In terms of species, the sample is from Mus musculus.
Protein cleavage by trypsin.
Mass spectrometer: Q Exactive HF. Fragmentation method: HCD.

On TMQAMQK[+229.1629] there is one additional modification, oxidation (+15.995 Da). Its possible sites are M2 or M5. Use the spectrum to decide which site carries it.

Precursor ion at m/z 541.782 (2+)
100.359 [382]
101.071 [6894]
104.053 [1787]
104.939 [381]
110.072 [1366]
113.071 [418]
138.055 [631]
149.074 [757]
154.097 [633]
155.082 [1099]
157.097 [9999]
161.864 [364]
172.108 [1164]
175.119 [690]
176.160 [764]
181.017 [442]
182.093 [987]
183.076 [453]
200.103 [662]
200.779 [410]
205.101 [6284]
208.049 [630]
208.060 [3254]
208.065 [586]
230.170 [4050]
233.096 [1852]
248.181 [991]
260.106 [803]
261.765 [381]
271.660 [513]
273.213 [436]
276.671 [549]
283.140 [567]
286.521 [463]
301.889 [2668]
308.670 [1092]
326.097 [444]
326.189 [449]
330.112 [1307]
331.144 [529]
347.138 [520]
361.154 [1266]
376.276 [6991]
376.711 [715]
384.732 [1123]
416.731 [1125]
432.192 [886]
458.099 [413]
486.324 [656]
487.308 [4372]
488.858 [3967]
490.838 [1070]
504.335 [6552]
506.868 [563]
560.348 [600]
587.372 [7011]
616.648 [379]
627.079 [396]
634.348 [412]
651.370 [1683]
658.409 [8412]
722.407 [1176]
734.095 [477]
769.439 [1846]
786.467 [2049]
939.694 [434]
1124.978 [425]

The evidence from b2+ at 233.096, b3+ at 361.154 and y3+ at 651.370 fits M5 and not M2. The modification is placed on M5, which gives TMQAM[+15.9949]QK[+229.1629].

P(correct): 99%
Peaks accounted for:
376.276: y1+
504.335: y2+
651.370: y3+
722.407: y4+
233.096: b2+
361.154: b3+
432.192: b4+
486.324: y2-H2O+
487.308: y2-NH3+
587.372: y3-CH4SO+
634.348: y3-NH3+
658.409: y4-CH4SO+
786.467: y5-CH4SO+
205.101: a2+
331.144: int. MQA
347.138: int. QAM[+15.9949]
101.071: immonium Q
104.053: immonium M
230.170: tag ion